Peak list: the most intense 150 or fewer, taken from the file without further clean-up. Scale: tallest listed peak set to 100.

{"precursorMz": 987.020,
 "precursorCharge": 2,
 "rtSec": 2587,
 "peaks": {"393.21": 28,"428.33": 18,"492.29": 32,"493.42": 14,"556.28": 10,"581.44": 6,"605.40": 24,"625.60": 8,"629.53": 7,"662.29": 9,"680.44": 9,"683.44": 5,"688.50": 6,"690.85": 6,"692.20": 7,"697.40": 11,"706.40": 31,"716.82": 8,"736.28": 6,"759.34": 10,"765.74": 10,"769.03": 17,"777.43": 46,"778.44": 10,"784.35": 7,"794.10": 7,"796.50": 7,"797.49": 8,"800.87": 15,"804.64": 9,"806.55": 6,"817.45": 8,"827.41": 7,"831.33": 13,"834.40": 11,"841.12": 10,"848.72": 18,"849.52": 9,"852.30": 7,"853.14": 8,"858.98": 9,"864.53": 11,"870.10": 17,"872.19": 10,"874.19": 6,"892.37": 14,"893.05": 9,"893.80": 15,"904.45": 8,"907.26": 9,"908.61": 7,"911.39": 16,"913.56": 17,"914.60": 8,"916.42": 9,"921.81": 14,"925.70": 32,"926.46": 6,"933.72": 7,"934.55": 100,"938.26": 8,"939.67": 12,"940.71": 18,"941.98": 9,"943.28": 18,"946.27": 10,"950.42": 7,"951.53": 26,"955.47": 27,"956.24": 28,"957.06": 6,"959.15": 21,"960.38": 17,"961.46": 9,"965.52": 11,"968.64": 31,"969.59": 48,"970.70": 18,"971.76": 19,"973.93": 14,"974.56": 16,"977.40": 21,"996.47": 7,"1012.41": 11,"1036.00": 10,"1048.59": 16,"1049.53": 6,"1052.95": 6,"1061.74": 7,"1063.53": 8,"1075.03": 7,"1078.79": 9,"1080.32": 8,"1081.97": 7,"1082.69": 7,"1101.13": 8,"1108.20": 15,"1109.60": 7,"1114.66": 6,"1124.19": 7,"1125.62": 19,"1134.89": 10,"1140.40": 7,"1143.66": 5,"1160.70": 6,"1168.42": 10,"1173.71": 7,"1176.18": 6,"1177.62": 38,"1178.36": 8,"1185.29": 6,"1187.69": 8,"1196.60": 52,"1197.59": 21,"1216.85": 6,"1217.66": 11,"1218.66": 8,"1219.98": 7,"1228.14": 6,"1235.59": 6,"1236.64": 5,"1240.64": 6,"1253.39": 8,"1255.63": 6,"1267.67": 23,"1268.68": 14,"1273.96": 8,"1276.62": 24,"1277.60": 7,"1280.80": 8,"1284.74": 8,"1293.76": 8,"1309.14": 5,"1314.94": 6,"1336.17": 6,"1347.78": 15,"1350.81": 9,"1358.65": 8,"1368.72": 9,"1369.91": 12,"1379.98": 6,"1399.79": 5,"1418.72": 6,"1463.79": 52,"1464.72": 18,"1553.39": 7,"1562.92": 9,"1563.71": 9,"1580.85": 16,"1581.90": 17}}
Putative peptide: NVLADLAVEAEAATIVAM[+15.9949]R
P(correct): 0.99
Elemental formula: C84H145N23O29S
Cleavages seen: 11 of 18
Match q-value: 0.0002
Protein match: Acyl-CoA dehydrogenase (fadE8, A0A655AFW7)
Residues: 334-352
Organism: Mycobacterium tuberculosis
Neutral mass: 1972.025 Da
Interpreted peaks: 393.21 y3, 492.29 y4, 493.42 y4 iso1, 605.40 y5, 680.44 b7-NH3, 697.40 b7, 706.40 y6, 777.43 y7, 796.50 b8, 925.70 b9, 996.47 b10, 1048.59 y10, 1049.53 y10 iso1, 1125.62 b11, 1177.62 y11, 1196.60 b12, 1197.59 b12 iso1, 1267.67 b13, 1268.68 b13 iso1, 1276.62 y12, 1277.60 y12 iso1, 1347.78 y13, 1350.81 b14-H2O, 1368.72 b14, 1463.79 b15-H2O, 1464.72 b15-H2O iso1, 1562.92 b16-H2O, 1580.85 b16, 1581.90 b16 iso1

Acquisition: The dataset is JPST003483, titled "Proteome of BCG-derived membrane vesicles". The sample was obtained from Mycobacterium tuberculosis variant bovis BCG. Sample details: strain: BCG; material: membrane vesicles; extract: SDS-PAGE in-gel tryptic digest. Proteolytic enzyme: trypsin. Instrument for these spectra: LTQ Orbitrap Velos Pro. Expect fragment mass errors of up to 0.5 m/z.